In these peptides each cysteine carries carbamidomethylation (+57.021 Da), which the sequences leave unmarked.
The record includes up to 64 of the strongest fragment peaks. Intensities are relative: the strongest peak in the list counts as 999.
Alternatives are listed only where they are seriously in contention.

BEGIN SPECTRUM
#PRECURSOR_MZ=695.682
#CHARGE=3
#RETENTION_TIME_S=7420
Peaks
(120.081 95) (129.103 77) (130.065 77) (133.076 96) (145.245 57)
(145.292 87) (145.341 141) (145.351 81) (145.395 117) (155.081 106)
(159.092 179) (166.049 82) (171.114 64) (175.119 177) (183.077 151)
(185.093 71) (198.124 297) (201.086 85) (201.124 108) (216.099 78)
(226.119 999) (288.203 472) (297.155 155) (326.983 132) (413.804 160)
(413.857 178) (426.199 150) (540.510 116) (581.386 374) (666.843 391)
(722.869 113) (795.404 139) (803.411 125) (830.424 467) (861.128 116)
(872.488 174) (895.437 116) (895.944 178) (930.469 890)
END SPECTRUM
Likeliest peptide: [Delta:H(2)C(2)]-AQAEAQQPTFDALRDELR (toss-up, 40%) or something unlisted (toss-up, 60%)
Neutral mass: 2084.024 Da
Annotation: 120.081 immonium F | 175.119 y1 | 183.077 AE-H2O internal | 198.124 a2 | 201.086 AE internal | 226.119 b2 | 288.203 y2 | 297.155 b3 | 426.199 b4 | 666.843 y11^2+ | 830.424 y14^2+ | 872.488 y7 | 930.469 y16^2+

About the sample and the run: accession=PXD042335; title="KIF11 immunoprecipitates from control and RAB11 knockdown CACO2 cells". Species of origin: Homo sapiens. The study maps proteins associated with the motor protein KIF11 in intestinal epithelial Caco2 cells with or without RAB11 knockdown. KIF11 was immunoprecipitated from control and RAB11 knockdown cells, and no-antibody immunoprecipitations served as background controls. The sample: strain: Caco2; material: cell lysate immunoprecipitate; genotype: RAB11 knockdown; treatment: anti-KIF11 immunoprecipitation. Protein cleavage by trypsin. How were the spectra acquired? On Q Exactive HF, using HCD.